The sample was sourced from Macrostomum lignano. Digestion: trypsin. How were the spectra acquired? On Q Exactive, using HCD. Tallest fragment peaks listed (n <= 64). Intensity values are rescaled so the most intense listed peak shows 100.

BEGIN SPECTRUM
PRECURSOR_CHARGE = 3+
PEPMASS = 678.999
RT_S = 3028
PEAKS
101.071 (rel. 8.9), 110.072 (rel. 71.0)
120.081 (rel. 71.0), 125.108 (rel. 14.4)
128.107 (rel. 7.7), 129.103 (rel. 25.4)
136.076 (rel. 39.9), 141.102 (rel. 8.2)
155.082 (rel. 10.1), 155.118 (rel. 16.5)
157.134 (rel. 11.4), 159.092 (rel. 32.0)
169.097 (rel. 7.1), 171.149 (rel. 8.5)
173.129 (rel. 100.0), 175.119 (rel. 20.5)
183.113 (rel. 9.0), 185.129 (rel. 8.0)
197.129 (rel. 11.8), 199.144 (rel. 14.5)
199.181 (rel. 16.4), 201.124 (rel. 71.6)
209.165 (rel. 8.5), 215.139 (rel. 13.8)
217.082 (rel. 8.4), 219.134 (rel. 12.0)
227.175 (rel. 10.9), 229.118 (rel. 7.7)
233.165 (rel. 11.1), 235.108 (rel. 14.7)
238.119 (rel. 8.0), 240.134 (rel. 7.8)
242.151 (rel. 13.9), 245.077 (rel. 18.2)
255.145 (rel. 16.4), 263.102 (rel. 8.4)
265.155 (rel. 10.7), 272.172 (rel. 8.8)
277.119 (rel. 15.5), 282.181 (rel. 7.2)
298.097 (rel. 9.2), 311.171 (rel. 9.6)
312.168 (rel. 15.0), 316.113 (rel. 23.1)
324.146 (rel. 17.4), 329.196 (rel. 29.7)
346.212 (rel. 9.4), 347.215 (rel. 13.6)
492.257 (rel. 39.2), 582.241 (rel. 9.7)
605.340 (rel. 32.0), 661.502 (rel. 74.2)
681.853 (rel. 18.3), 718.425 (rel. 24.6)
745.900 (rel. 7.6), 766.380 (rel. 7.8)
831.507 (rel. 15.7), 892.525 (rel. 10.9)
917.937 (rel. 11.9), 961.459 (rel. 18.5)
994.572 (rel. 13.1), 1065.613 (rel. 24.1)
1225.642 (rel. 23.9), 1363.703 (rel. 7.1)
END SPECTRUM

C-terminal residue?
The residue is arginine (R).

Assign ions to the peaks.
175.119 (y1 +R) | 272.172 (y2 +P) | 329.196 (y3 +G) | 492.257 (y4 +Y) | 605.340 (y5 +L) | 718.425 (y6 +L) | 831.507 (y7 +L) | 994.572 (y8 +Y) | 1065.613 (y9 +A) | 1225.642 (y10 +C[+57.0215]) | 681.853 (y11(2+) +H) | 917.937 (y16(2+)) | 961.459 (y17(2+) +S) | 201.124 (b2 +LS) | 255.145 (y2-NH3) | 312.168 (y3-NH3) | 238.119 (y4-NH3(2+)) | 766.380 (y12-NH3(2+)) | 183.113 (b2-H2O) | 240.134 (b3-H2O) | 173.129 (a2) | 155.082 (int GP) | 199.181 (int LL-CO) | 227.175 (int LL) | 235.108 (int AY) | 298.097 (int HC[+57.0215]) | 324.146 (int WH) | 110.072 (imm H) | 136.076 (imm Y) | 159.092 (imm W)

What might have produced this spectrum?
LSGGGDWHC[+57.0215]AYLLLYGPR 99%

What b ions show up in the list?
b2.

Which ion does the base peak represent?
m/z 173.129 = a2; the first 2 residues (LS), charge 1+, minus CO.